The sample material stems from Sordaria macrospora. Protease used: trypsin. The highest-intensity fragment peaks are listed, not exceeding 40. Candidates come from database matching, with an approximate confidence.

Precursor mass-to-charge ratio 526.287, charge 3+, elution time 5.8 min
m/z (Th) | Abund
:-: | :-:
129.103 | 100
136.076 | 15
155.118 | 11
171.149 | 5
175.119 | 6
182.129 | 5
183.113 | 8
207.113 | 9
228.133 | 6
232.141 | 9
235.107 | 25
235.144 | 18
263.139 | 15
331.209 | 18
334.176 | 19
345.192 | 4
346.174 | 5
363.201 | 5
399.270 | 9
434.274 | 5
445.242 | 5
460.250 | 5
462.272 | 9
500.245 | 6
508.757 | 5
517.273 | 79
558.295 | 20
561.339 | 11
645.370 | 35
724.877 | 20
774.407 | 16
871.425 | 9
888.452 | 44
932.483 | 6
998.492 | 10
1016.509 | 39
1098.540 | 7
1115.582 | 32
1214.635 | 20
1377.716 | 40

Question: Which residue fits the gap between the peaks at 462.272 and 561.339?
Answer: Difference 99.067, in line with valine (V) (residue mass 99.068).

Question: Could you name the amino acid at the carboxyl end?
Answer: R = arginine.

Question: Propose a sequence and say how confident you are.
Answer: KAYVVQNEKGEVGR (prob. 99%)

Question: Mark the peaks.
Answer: 175.119 = y1+ | 232.141 = y2+ | 331.209 = y3+ | 460.250 = y4+ | 517.273 = y5+ | 645.370 = y6+ | 774.407 = y7+ | 888.452 = y8+ | 1016.509 = y9+ | 508.757 = y9++ | 1115.582 = y10+ | 558.295 = y10++ | 1214.635 = y11+ | 1377.716 = y12+ | 724.877 = y13++ | 363.201 = b3+ | 462.272 = b4+ | 561.339 = b5+ | 932.483 = b8+ | 500.245 = y5-NH3+ | 871.425 = y8-NH3+ | 998.492 = y9-H2O+ | 1098.540 = y10-NH3+ | 182.129 = b2-H2O+ | 183.113 = b2-NH3+ | 345.192 = b3-H2O+ | 346.174 = b3-NH3+ | 445.242 = b4-NH3+ | 434.274 = a4+ | 207.113 = int. AY-CO | 228.133 = int. VQ | 235.107 = int. AY | 235.144 = int. YV-CO | 263.139 = int. YV | 334.176 = int. AYV | 136.076 = imm. Y

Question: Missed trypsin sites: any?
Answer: 2, located after K1 and K9.

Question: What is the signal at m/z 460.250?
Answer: The peak at m/z 460.250 is y4+: the last 4 residues (EVGR), charge 1+.